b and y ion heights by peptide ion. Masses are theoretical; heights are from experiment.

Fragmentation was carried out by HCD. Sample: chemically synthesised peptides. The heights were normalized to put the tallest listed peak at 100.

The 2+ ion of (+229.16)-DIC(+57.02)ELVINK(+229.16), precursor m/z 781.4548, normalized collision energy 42
1186.634 1 b8
1104.628 2 y7
1072.591 4 b7
959.507 17 b6
944.598 2 y6
860.439 34 b5
815.555 4 y5
747.354 48 b4
702.471 9 y4
618.312 17 b3
603.403 22 y3
490.319 31 y2
458.281 22 b2
376.276 46 y1
345.197 100 b1

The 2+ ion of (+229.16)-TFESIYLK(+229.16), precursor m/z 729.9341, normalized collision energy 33
1128.650 11 y7
1083.592 12 b7
981.582 11 y6
970.508 21 b6
852.539 25 y5
807.445 26 b5
765.507 11 y4
694.361 28 b4
652.423 51 y3
607.329 47 b3
489.360 45 y2
478.286 27 b2
376.276 100 y1
331.218 76 b1

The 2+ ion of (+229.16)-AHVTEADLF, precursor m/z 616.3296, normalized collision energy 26
1066.573 3 b8
953.489 21 b7
838.462 3 b6
767.425 3 b5
638.382 3 b4
537.335 5 b3
533.790 15 b8^2
477.248 100 b7^2
438.266 3 b2
419.735 6 b6^2
384.216 6 b5^2
319.695 2 b4^2
279.170 3 y2
166.086 2 y1

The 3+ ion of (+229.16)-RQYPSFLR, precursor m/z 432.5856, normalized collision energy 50
861.478 1 b5
782.420 2 y6
619.356 16 y5
522.303 20 y4
514.330 4 b2
435.271 7 y3
431.243 2 b5^2
387.727 6 b4^2
386.271 59 b1
339.200 7 b3^2
288.203 11 y2
257.669 20 b2^2
193.639 34 b1^2
175.119 100 y1

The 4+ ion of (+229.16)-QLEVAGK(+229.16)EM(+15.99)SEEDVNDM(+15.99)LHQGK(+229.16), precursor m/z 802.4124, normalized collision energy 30
1255.114 15 b18^2
1198.572 23 b17^2
1125.054 69 b16^2
1067.541 15 b15^2
1010.519 15 b14^2
960.985 38 b13^2
950.474 8 y21^3
925.451 31 b20^3
903.471 15 b12^2
882.765 38 b19^3
838.950 15 b11^2
811.499 15 y5
774.429 8 b10^2
730.913 8 b9^2
699.424 31 b4
698.415 54 y4
657.395 15 b8^2
643.840 23 y9^2
600.355 15 b3
594.306 8 y8^2
592.874 15 b7^2
561.356 100 y3
479.771 46 y6^2
433.297 92 y2
406.253 15 y5^2
376.276 31 y1
358.229 15 b1
349.711 62 y4^2

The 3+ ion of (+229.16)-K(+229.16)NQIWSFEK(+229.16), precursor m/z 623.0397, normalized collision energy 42
1280.684 1 y8
1128.693 2 b5
1038.582 2 y6
942.614 5 b4
925.498 18 y5
829.530 13 b3
746.422 1 b8^2
739.419 35 y4
701.471 11 b2
652.387 19 y3
608.366 8 b6^2
587.428 9 b1
564.850 10 b5^2
505.318 23 y2
471.810 25 b4^2
415.268 100 b3^2
376.276 44 y1
351.239 21 b2^2
294.218 8 b1^2

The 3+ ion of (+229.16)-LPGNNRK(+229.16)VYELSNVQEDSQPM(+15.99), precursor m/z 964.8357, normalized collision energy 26
1315.701 24 b19^2
1251.671 4 b18^2
1208.155 5 b17^2
1150.642 2 b16^2
1086.120 2 b15^2
1022.091 4 b14^2
972.557 2 b13^2
815.477 2 b10^2
343.254 7 b1
263.106 100 y2
166.053 4 y1

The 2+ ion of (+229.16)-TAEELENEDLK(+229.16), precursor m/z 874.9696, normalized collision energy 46
1260.579 2 b9
1145.552 1 b8
1016.510 4 b7
976.515 1 y6
902.467 11 b6
847.472 3 y5
773.424 18 b5
733.429 3 y4
660.340 87 b4
604.387 9 y3
531.298 98 b3
489.360 56 y2
402.255 61 b2
376.276 59 y1
331.218 100 b1

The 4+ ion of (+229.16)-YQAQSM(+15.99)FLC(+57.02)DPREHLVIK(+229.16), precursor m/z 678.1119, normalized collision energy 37
1489.665 1 b10
1101.524 3 b7
1004.964 2 b14^2
995.526 1 y14^2
967.614 2 y6
954.455 7 b6
952.010 1 y13^2
936.435 3 b13^2
878.492 12 y12^2
838.571 2 y5
807.420 9 b5
804.958 11 y11^2
748.416 13 y10^2
720.388 15 b4
701.512 4 y4
668.401 2 y9^2
610.887 100 y8^2
592.329 17 b3
588.428 12 y3
521.292 17 b2
489.360 20 y2
393.234 4 b1
376.276 20 y1

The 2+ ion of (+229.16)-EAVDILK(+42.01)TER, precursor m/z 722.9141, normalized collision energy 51
870.513 2 b6
801.483 8 y6
757.429 9 b5
688.399 2 y5
644.345 100 b4
575.315 3 y4
529.318 16 b3
430.250 37 b2
405.209 6 y3
359.213 61 b1
304.162 10 y2
175.119 74 y1

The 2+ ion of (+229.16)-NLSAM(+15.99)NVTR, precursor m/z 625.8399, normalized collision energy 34
1076.561 7 b8
975.513 8 b7
907.467 9 y8
876.445 15 b6
794.383 13 y7
762.402 13 b5
707.350 4 y6
615.366 39 b4
544.329 30 b3
489.278 12 y4
457.297 40 b2
375.235 7 y3
344.213 68 b1
276.167 10 y2
175.119 100 y1

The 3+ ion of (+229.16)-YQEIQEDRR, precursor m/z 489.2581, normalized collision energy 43
1135.547 3 b7
1020.520 2 b6
891.477 2 b5
763.419 10 b4
703.348 3 y5
650.335 94 b3
646.328 5 b8^2
575.290 2 y4
537.270 9 y8^2
521.292 85 b2
473.241 3 y7^2
446.247 3 y3
408.720 24 y6^2
393.234 64 b1
352.178 5 y5^2
331.220 20 y2
288.148 2 y4^2
223.627 28 y3^2
175.119 100 y1
166.114 75 y2^2

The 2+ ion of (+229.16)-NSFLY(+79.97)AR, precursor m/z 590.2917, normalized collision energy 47
934.427 3 b5
836.370 12 y6
749.338 8 y5
691.398 36 b4
602.270 11 y4
578.314 81 b3
489.186 12 y3
431.245 73 b2
375.173 4 y5^2
344.213 33 b1
246.156 19 y2
175.119 100 y1